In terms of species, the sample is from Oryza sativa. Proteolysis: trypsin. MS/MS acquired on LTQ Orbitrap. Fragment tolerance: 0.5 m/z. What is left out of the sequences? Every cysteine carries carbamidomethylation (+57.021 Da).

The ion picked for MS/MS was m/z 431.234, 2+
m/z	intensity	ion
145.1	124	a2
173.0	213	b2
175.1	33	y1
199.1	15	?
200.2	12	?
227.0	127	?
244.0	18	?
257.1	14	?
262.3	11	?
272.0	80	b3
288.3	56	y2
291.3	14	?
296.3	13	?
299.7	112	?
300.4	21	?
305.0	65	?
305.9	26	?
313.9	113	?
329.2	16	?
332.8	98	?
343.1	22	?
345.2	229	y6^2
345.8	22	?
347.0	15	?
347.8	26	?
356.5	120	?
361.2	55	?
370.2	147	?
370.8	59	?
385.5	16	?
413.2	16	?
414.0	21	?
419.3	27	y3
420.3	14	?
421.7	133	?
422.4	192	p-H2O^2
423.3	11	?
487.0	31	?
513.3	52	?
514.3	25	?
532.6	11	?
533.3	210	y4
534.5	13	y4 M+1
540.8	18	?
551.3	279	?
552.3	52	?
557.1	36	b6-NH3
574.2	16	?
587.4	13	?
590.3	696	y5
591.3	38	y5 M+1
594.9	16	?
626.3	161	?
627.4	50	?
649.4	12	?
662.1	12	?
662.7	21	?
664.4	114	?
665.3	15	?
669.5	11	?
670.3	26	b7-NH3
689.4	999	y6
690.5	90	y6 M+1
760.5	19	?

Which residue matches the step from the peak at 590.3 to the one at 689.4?
Subtraction gives 99.1, which matches the residue mass of valine (V) (99.1).

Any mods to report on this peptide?
None.

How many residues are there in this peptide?
8 residues in total.

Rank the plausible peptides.
TAVGNMIR (confidence 99%)

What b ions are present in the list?
b2 and b3.

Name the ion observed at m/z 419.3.
The signal at m/z 419.3 is annotated y3: the last 3 residues (MIR), charge 1+.

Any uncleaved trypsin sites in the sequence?
The peptide contains none.

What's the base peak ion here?
That's y6 at m/z 689.4, in other words the last 6 residues (VGNMIR), charge 1+.